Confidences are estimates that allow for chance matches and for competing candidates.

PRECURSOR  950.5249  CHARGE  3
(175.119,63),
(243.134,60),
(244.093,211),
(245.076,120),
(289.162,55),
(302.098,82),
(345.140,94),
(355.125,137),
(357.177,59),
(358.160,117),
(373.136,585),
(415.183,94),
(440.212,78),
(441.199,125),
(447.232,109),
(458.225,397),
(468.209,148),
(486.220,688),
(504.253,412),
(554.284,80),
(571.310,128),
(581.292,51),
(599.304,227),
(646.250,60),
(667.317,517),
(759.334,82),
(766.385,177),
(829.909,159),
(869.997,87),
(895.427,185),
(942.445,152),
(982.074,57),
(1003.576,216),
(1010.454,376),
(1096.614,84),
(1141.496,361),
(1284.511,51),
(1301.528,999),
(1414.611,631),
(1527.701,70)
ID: no reliable match
Observed mass: 2848.553 Da

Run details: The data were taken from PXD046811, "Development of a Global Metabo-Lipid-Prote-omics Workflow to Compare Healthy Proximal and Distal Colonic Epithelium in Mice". Derived from Mus musculus. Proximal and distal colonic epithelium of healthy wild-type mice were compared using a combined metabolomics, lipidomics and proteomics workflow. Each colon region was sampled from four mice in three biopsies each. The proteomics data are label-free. Recorded for this sample: genotype: wild type; health: healthy. Peptides were generated by digestion with trypsin. Fragment spectra were generated by HCD and measured on Q Exactive HF-X.